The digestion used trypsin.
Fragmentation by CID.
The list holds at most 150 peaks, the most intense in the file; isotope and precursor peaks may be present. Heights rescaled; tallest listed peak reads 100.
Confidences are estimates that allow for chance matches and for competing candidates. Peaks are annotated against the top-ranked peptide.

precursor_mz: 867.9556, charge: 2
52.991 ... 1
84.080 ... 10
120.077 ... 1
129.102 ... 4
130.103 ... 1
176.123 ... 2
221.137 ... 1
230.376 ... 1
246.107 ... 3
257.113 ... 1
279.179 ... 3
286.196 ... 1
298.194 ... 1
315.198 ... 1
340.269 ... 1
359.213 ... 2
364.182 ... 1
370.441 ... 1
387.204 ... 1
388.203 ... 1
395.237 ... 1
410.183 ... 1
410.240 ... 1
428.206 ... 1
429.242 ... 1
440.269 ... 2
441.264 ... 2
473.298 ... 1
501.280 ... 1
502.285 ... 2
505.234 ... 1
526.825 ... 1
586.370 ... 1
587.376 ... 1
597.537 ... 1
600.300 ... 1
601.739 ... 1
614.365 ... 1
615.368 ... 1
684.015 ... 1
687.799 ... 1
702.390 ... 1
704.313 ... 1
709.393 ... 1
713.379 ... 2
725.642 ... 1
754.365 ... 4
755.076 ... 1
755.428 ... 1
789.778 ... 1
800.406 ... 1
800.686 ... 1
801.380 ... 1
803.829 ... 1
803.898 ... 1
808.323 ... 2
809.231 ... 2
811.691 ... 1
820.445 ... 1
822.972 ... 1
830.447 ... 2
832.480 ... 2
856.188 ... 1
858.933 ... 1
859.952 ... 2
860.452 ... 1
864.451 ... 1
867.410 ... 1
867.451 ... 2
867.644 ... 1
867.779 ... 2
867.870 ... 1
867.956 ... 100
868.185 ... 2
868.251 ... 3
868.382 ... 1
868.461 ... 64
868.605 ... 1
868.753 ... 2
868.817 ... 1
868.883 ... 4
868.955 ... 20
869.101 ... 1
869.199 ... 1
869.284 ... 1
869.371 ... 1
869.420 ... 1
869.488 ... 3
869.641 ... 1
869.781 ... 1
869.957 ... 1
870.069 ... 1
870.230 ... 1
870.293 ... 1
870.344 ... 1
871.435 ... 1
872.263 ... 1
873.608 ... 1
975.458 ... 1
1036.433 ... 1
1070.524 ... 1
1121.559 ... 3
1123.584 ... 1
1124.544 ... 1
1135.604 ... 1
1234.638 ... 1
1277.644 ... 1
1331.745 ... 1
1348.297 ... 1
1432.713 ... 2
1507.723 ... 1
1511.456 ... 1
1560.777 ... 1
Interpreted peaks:
440.27: y3
600.30: y4
713.38: y5
800.41: y6
871.44: y7
1121.56: y9
1234.64: y10
1507.72: y12
754.37: y12 2+
803.90: y13 2+
388.20: b3
501.28: b4
614.37: b5
864.45: b7
1135.60: b10
1432.71: b12
1560.78: b13
1277.64: b11-H2O
586.37: a5
858.93: precursor-H2O 2+
867.96: precursor 2+
364.18: internal LSY
387.20: internal C(cam)LL
84.08: K-NH3 immonium
587.38: a5 13C
615.37: b5 13C
Likeliest peptide: KVC(cam)LLSYASLC(cam)HKR [99%]
Formula: C75H127N23O20S2
Monoisotopic mass: 1733.9069 Da
Matched intensity: 45%
Bonds covered: 12 of 13
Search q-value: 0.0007
Order not shown by the fragments: S6-Y7